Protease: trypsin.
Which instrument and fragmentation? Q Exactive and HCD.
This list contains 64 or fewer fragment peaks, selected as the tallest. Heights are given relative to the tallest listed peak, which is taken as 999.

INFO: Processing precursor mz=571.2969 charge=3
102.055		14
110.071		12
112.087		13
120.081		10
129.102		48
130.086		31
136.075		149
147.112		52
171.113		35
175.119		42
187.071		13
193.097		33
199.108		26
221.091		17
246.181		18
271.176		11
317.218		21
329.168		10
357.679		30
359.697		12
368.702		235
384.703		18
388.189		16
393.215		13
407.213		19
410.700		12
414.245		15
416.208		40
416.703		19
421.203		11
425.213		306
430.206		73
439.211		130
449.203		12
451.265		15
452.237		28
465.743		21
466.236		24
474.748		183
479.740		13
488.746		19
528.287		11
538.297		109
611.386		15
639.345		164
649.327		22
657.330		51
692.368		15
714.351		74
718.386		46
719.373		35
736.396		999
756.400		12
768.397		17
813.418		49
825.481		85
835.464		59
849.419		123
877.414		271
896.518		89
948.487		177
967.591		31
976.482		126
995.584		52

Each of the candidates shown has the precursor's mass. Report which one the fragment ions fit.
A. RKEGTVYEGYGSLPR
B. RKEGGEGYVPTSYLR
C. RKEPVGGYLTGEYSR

RKEGGEGYVPTSYLR, labeled B. Ion types: b and y; matched: 4 for A, 17 for B and 4 for C.

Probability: 99%
Annotation: 102.055 [imm. E], 112.087 [imm. R-NH3], 136.075 [imm. Y], 171.113 [PT-CO internal], 175.119 [y1], 187.071 [EG internal], 193.097 [GY-CO internal], 199.108 [PT internal], 221.091 [GY internal], 271.176 [y2-NH3], 329.168 [b6 2+], 357.679 [b7 2+], 359.697 [y6-H2O 2+], 368.702 [y6 2+], 414.245 [b3], 430.206 [b8-H2O 2+], 439.211 [b8 2+], 449.203 [EGYV internal], 451.265 [y3], 479.740 [b9-H2O 2+], 488.746 [b9 2+], 528.287 [b5], 538.297 [y4], 639.345 [y5], 657.330 [b6], 714.351 [b7], 718.386 [y6-H2O], 719.373 [y6-NH3], 736.396 [y6], 835.464 [y7], 849.419 [a8], 877.414 [b8], 948.487 [a9], 976.482 [b9]